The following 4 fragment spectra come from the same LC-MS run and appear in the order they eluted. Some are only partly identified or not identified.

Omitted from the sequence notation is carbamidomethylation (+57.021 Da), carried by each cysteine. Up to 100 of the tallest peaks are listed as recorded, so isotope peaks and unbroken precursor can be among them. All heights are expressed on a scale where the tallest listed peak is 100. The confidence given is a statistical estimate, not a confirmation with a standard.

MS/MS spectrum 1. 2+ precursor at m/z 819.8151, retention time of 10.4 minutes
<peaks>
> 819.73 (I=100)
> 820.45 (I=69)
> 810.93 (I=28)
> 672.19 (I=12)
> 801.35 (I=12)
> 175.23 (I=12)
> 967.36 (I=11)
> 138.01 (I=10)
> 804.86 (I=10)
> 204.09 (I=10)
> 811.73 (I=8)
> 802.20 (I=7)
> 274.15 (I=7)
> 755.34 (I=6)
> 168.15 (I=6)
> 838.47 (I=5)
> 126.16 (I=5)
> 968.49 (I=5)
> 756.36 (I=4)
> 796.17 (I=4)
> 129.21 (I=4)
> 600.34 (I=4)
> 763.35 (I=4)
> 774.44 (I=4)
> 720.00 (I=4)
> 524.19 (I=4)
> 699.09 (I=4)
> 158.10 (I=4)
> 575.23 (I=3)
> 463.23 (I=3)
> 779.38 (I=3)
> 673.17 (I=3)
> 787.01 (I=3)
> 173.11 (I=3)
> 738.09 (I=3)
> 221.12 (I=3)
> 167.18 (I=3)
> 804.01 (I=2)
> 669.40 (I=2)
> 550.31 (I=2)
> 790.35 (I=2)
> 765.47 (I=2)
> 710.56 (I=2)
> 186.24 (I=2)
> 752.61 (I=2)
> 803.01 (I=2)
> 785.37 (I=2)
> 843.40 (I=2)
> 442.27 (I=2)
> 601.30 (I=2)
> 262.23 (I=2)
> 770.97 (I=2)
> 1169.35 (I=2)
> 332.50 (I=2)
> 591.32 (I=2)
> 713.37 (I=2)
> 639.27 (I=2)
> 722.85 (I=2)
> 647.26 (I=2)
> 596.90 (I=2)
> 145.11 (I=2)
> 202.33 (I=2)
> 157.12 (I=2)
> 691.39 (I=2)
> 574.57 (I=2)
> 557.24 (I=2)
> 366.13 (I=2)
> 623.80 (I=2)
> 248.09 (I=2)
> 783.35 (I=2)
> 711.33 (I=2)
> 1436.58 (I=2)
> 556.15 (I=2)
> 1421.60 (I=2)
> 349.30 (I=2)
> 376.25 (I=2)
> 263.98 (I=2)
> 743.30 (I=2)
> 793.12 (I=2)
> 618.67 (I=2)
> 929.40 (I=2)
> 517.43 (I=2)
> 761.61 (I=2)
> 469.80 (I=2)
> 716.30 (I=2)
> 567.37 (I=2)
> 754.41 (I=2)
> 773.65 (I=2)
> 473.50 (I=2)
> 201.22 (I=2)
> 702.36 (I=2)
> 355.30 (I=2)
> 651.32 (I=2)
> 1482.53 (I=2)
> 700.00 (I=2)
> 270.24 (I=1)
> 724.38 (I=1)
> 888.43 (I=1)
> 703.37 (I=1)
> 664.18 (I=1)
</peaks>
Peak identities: none made
Candidates: unidentified

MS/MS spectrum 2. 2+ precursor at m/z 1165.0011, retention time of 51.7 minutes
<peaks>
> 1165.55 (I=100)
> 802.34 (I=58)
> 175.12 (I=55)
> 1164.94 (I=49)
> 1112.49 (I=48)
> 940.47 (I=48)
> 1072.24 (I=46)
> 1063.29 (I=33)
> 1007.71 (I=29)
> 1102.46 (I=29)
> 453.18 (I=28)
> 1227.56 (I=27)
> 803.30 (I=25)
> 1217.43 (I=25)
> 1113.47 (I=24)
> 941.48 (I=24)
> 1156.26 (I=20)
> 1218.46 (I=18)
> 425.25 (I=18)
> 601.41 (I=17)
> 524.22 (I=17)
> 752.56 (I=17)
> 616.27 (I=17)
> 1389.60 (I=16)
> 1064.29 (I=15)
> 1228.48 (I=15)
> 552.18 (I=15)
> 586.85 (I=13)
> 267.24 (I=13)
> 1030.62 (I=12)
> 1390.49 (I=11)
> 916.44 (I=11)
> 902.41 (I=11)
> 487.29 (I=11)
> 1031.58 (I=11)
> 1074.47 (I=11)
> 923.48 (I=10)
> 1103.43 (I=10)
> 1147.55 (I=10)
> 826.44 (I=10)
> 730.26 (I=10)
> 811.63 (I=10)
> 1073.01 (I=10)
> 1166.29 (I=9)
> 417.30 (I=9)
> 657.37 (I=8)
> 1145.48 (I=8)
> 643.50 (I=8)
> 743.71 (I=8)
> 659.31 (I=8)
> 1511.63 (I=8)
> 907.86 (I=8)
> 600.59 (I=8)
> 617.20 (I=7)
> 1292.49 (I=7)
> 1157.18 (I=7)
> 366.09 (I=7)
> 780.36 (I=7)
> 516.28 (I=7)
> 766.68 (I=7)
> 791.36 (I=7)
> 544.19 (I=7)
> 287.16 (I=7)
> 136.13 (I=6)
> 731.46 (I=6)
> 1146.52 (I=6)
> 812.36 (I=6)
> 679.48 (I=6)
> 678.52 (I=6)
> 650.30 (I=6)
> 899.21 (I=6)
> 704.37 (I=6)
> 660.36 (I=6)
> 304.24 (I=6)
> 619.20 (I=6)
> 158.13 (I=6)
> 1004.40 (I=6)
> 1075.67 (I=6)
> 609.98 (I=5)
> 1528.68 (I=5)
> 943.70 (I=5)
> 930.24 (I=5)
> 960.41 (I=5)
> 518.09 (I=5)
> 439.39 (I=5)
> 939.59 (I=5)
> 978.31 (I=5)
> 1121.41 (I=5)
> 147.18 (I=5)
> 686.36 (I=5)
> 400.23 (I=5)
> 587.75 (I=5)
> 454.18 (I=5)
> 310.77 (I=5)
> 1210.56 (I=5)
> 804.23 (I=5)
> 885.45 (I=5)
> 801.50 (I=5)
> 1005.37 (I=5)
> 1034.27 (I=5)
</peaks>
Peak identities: 175.12 -> y1; 304.24 -> y2; 417.30 -> y3; 516.28 -> y4; 679.48 -> y5; 826.44 -> y6; 940.47 -> y7; 1112.49 -> y9; 1227.56 -> y10; 1007.71 -> y17++; 1072.24 -> y18++; 453.18 -> b4; 552.18 -> b5; 802.34 -> b7; 1102.46 -> b10; 1217.43 -> b11; 1389.60 -> b13; 158.13 -> y1-NH3; 287.16 -> y2-NH3; 400.23 -> y3-NH3; 923.48 -> y7-NH3; 1210.56 -> y10-NH3; 524.22 -> a5; 902.41 -> a8; 1074.47 -> a10; 1156.26 -> precursor-H2O++; 136.13 -> immonium Y; 454.18 -> b4 isotope; 803.30 -> b7 isotope; 941.48 -> y7 isotope; 1103.43 -> b10 isotope; 1113.47 -> y9 isotope; 1218.46 -> b11 isotope; 1228.48 -> y10 isotope; 1390.49 -> b13 isotope
Candidates:
#1 ADEHVIDQGDDGDNFYVIER + a sodium ion in place of a proton (+21.982 Da) (site open) (0.90)

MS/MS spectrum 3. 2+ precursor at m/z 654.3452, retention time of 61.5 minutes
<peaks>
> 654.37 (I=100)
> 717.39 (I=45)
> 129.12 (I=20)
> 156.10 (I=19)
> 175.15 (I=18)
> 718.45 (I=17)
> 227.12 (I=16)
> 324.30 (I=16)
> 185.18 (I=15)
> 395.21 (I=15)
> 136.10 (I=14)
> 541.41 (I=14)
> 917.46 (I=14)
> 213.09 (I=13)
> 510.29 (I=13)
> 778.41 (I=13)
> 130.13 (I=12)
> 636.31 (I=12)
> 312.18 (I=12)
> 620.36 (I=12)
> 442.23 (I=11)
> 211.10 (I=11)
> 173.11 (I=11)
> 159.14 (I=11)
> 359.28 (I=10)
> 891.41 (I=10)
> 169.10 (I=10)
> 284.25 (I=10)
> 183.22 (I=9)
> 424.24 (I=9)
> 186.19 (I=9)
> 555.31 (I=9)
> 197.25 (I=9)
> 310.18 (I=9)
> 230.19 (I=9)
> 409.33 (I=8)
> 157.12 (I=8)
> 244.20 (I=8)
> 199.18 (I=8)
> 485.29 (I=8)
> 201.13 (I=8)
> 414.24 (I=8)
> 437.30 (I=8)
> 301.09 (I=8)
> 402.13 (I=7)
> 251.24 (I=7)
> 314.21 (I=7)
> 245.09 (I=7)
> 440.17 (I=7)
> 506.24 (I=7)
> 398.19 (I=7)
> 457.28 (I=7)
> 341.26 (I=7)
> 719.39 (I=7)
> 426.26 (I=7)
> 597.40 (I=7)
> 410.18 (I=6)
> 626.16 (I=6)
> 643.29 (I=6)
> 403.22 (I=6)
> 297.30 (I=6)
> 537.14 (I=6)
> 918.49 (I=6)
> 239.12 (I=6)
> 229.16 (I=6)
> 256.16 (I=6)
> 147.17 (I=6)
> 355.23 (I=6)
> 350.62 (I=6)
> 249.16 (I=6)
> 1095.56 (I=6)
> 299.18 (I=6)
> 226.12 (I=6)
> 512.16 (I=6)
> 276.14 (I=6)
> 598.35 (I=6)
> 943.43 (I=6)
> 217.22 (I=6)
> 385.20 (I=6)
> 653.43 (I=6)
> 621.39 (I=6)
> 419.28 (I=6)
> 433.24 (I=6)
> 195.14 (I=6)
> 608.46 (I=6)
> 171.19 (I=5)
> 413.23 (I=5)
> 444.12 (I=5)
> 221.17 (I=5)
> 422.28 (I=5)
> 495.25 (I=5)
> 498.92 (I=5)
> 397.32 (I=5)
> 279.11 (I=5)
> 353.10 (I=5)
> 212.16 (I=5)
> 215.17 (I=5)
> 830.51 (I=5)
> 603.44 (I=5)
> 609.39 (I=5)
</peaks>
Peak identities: 156.10 -> y1; 227.12 -> y2; 413.23 -> y3; 510.29 -> y4; 597.40 -> y5; 185.18 -> b2; 485.29 -> b4; 541.41 -> b9++; 395.21 -> y3-H2O; 457.28 -> a4; 136.10 -> immonium Y; 159.14 -> immonium W
Candidates:
#1 ALYHLLSPWAH (0.75)

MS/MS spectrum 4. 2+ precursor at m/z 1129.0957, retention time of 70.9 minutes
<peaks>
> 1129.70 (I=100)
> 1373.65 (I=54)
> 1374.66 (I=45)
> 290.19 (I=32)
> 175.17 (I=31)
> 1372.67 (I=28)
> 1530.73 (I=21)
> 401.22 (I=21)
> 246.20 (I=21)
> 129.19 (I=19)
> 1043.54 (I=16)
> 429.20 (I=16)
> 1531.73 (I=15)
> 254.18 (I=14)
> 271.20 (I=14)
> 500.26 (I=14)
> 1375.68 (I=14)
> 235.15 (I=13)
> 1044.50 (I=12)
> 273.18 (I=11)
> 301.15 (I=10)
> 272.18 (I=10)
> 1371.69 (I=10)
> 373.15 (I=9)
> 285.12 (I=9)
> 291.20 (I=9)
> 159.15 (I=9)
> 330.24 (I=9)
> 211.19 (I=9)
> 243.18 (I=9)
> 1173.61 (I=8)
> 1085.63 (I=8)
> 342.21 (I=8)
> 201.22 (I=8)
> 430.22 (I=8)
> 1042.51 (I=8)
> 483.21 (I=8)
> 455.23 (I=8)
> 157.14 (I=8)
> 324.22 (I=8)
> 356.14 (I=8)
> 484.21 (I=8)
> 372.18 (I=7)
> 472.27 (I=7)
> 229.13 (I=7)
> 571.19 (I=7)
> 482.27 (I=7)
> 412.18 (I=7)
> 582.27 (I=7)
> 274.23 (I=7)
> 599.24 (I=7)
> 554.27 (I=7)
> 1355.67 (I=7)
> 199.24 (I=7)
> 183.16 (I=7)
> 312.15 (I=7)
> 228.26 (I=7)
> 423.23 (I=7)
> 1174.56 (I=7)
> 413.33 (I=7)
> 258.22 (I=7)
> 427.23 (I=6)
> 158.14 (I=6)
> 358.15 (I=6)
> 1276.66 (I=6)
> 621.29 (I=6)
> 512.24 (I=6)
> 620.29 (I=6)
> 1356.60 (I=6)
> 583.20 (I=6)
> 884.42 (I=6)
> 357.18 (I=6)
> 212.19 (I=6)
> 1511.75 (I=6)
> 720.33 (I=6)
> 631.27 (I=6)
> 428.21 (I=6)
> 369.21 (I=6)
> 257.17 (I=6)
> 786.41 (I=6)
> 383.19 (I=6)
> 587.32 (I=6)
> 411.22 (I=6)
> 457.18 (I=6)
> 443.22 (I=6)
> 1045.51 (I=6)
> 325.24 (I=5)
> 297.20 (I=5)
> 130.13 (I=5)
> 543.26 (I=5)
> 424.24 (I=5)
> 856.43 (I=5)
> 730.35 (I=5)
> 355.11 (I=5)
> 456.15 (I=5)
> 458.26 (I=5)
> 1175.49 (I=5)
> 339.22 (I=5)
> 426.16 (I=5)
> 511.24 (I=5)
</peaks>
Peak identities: 175.17 -> y1; 246.20 -> y2; 1173.61 -> y12; 587.32 -> y12++; 1530.73 -> y15; 159.15 -> b2; 272.18 -> b3; 401.22 -> b4; 500.26 -> b5; 599.24 -> b6; 157.14 -> y1-H2O; 229.13 -> y2-NH3; 543.26 -> y5-NH3; 856.43 -> y8-NH3; 254.18 -> b3-H2O; 383.19 -> b4-H2O; 482.27 -> b5-H2O; 373.15 -> a4; 472.27 -> a5; 1174.56 -> y12 isotope; 1531.73 -> y15 isotope
Candidates:
#1 ASIEVVKPMEAASAILSQADAR (0.90)
Chemical formula: C96H165N27O33S
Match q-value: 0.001
Order not fixed by the main ion series: A1-S2, P8-E10, A11-D20

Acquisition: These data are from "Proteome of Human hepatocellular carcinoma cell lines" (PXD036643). The biological source of the sample is Homo sapiens. Sample details: run type: fraction series; strain: HCCLM3; material: cultured cells; health: hepatocellular carcinoma; medium: DMEM with 10% fetal bovine serum; extract: whole-cell lysate tryptic peptides, high-pH reversed-phase fractionated; fraction: 1. enzyme=trypsin. Acquisition: HCD on Q Exactive HF. MS2 resolution: low (0.5 m/z tolerance).